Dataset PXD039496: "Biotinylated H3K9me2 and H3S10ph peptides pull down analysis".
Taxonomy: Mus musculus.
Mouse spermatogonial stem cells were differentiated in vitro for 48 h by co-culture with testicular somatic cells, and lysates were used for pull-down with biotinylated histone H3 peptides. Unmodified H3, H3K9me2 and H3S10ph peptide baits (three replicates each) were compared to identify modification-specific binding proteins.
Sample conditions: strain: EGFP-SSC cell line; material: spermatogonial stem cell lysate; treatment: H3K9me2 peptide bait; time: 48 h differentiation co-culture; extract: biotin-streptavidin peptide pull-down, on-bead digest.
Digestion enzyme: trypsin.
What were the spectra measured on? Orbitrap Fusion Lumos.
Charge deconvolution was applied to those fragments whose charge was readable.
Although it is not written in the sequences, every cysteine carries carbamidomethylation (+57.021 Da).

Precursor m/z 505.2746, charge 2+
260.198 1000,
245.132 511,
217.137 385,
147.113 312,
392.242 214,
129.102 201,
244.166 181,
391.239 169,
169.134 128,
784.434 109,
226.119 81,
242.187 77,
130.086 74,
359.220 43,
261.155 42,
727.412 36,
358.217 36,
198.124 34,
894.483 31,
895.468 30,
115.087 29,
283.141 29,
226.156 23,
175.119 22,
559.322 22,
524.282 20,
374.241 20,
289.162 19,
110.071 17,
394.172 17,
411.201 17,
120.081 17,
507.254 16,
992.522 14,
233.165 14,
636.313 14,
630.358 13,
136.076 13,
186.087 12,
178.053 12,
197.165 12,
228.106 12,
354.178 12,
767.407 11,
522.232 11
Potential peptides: {"PQGPAGQLNK": 0.99}
Mods: none | Elemental formula: C43H72N14O14 | Calculated monoisotopic mass: 1008.5352 Da | Mass error: -0.6 ppm | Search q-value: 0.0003 | Taxon: Mus musculus | Stretches of unproven order: P1-Q2, G6-Q7
Labelled peaks:
260.198 1000 = ?,
245.132 511 = ?,
217.137 385 = ?,
147.113 312 = y1,
392.242 214 = ?,
129.102 201 = y1-18,
244.166 181 = ?,
391.239 169 = ?,
169.134 128 = ?,
784.434 109 = y8,
226.119 81 = b2,
242.187 77 = ?,
130.086 74 = y1-17,
359.220 43 = ?,
261.155 42 = y2,
727.412 36 = y7,
358.217 36 = ?,
198.124 34 = a2,
894.483 31 = ?,
895.468 30 = y9-17,
115.087 29 = ?,
283.141 29 = b3,
226.156 23 = ?,
175.119 22 = ?,
559.322 22 = y5,
524.282 20 = ?,
374.241 20 = y3,
289.162 19 = ?,
110.071 17 = ?,
394.172 17 = ?,
411.201 17 = ?,
120.081 17 = ?,
507.254 16 = ?,
992.522 14 = ?,
233.165 14 = ?,
636.313 14 = b7,
630.358 13 = y6,
136.076 13 = ?,
186.087 12 = ?,
178.053 12 = ?,
197.165 12 = ?,
228.106 12 = ?,
354.178 12 = int(QGPA),
767.407 11 = y8-17,
522.232 11 = ?